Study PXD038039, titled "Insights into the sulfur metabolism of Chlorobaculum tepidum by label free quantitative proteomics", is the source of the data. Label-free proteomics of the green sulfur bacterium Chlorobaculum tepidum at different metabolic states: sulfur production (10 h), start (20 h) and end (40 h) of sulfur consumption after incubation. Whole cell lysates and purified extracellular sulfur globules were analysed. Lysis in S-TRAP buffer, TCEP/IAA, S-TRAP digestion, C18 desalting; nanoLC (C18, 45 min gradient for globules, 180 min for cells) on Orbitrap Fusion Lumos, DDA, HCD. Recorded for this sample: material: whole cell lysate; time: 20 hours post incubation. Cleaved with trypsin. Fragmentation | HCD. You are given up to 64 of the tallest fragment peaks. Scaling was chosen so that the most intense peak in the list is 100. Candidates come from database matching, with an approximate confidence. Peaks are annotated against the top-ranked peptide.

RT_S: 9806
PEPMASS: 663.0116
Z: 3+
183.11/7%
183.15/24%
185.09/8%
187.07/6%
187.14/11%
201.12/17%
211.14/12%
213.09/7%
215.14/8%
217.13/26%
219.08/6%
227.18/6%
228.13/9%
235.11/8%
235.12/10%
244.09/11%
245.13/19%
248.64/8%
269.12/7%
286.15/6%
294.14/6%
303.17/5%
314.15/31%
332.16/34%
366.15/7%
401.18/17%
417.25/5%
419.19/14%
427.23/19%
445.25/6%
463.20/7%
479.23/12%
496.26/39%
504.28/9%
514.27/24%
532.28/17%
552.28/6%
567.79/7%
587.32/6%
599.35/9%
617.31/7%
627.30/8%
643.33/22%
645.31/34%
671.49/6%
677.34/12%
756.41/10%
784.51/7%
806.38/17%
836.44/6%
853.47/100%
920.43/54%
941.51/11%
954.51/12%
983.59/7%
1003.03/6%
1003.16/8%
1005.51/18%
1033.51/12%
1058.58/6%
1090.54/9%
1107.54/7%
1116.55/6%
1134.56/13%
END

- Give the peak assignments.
  496.26 [y4], 248.64 [y4^2], 643.33 [y5], 756.41 [y6], 853.47 [y7], 427.23 [y7^2], 954.51 [y8], 286.15 [b2], 677.34 [b5], 806.38 [b6], 920.43 [b7], 1033.51 [b8], 1134.56 [b9], 567.79 [b9^2], 479.23 [y4-NH3], 836.44 [y7-NH3], 269.12 [b2-NH3], 1116.55 [b9-H2O], 1005.51 [a8], 183.15 [int(PL-CO)], 187.14 [int(LT-CO)], 211.14 [int(PL)], 215.14 [int(LT)], 217.13 [int(PF-CO)], 228.13 [int(NL)], 235.12 [int(PH)], 244.09 [int(EN)], 245.13 [int(PF)]

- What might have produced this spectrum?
  ERPFFENLTPLFPHSR [99%]

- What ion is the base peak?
  m/z 853.47, ion y7, the last 7 residues (PLFPHSR), charge 1+.

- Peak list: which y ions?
  y4, y5, y6, y7 and y8.

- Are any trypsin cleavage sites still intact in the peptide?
  Missed sites: 0.